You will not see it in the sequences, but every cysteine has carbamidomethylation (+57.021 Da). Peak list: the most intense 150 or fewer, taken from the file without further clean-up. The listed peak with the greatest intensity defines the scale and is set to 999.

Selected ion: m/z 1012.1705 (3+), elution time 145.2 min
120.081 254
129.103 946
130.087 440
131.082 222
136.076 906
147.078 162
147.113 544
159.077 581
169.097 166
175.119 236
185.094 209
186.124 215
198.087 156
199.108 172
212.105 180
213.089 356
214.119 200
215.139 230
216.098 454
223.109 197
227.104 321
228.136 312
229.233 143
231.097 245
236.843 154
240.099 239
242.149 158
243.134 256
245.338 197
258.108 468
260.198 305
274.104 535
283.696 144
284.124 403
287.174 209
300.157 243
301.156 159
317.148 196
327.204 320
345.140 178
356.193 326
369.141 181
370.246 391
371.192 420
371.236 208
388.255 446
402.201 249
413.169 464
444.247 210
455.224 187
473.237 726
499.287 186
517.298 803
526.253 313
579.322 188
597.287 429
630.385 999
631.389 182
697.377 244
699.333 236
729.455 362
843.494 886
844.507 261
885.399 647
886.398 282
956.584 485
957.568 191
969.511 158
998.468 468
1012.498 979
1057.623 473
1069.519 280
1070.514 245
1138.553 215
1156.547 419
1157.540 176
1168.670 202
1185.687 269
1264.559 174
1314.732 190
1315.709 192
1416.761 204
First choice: KSADAPEGELASYGNTEEQTINVLEQIK (almost certain, 99%)
Formula: C129H208N34O50 | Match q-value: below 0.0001 | Protein: Endoribonuclease (PMI2833, B4EZ73) | Location: 58-85 | Organism: Proteus mirabilis | Stretches of unproven order: K1-A3, P6-E7, G8-E9, Y13-E17
Labelled peaks: y1-H2O+ 129.103, y1-NH3+ 130.087, internal SA-CO 131.082, immonium Y 136.076, y1+ 147.113, internal SA 159.077, internal AP 169.097, internal NV-CO 186.124, internal NT-H2O 198.087, b2-NH3+ 199.108, internal TE-H2O 213.089, internal NV 214.119, internal TI 215.139, internal NT 216.098, internal PE 227.104, internal IN 228.136, internal TE 231.097, internal EQ-H2O 240.099, internal QI 242.149, internal EL 243.134, internal EQ 258.108, y2+ 260.198, internal SAD 274.104, internal DAP 284.124, b3+ 287.174, internal GEL 300.157, internal INV 327.204, internal NTE 345.140, y3-H2O+ 370.246, internal LEQ 371.192, y3-NH3+ 371.236, y3+ 388.255, b4+ 402.201, internal DAPE 413.169, b5-H2O+ 455.224, b5+ 473.237, y4-H2O+ 499.287, y4+ 517.298, b11-H2O++ 526.253, internal PEGELA 597.287, y5+ 630.385, y5+ isotope 631.389, b7+ 699.333, y6+ 729.455, y7+ 843.494, b9+ 885.399, b9+ isotope 886.398, y8+ 956.584, b10+ 998.468, y9+ 1057.623, b11+ 1069.519, b11+ isotope 1070.514, b12-H2O+ 1138.553, b12+ 1156.547, y10-NH3+ 1168.670, y10+ 1185.687, y11+ 1314.732

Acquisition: Species in the dataset: Candida albicans and Proteus mirabilis HI4320. Sample conditions: strain: HI4320; medium: KBM cell culture medium; treatment: none (unconditioned medium); time: 5 h. The protease used was trypsin. The mass spectrometer was Q Exactive HF.